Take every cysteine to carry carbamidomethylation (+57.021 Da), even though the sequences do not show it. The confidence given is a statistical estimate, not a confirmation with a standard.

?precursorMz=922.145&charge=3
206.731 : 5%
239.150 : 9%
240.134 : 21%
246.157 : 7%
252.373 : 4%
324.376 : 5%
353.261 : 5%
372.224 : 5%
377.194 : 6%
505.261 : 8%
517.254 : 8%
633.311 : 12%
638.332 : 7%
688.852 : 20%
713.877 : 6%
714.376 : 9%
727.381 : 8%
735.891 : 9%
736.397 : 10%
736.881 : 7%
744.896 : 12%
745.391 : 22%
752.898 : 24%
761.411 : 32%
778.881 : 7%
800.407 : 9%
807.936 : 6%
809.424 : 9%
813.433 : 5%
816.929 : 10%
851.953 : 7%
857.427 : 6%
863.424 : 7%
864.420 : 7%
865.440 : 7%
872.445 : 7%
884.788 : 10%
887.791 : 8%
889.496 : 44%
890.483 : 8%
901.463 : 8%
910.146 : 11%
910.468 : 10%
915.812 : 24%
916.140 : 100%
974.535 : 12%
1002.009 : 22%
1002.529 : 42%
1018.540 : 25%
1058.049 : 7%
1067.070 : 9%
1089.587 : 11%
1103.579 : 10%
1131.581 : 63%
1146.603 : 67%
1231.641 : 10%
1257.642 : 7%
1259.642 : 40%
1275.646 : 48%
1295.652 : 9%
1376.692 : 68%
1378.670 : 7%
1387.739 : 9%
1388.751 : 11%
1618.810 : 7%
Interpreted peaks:
y2 +AR 246.157
y3 +M 377.194
y4 +Q 505.261
y5 +Q 633.311
y6 +K 761.411
y7 +K 889.496
y8 +E 1018.540
y9 +A 1089.587
y10 +G 1146.603
y11 +E 1275.646
y11 2+ 638.332
y12 +T 1376.692
y12 2+ 688.852
y13 2+ +K 752.898
y14 2+ +Q 816.929
b4 517.254
b9 1002.529
b10 +E 1131.581
b11 +Q 1259.642
b12 +K 1387.739
b13 2+ +T 744.896
b14 2+ +E 809.424
b18 2+ 1002.009
y11-H2O 1257.642
y14-H2O 2+ 807.936
y15-H2O 2+ 872.445
b13-H2O 2+ 735.891
b14-H2O 2+ 800.407
a10 1103.579
a11 1231.641
precursor-H2O 3+ 915.812
precursor-NH3 3+ 916.140
b13-H2O 2+ 13C 736.397
b13 2+ 13C 745.391
b12 13C 1388.751
Call: SSWRVVSSIEQKTEGAEKKQQMAR selected as M+1
P(correct): 90%
Other candidates: n/a
Modifications: none | Chemical formula: C116H195N37O39S | Calculated mass: 2762.4134 Da | From protein: 14-3-3 protein zeta/delta (YWHAZ, P63104) | Residues: 57-80 | Order not shown by the fragments: S1-R4, V5-I9, A23-R24

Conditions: Organism: Homo sapiens. The sample: clinical group: rheumatoid arthritis; material: CD14+ monocytes; method: LC-MS/MS Q Exactive. Proteins were digested with trypsin. Fragmentation by HCD.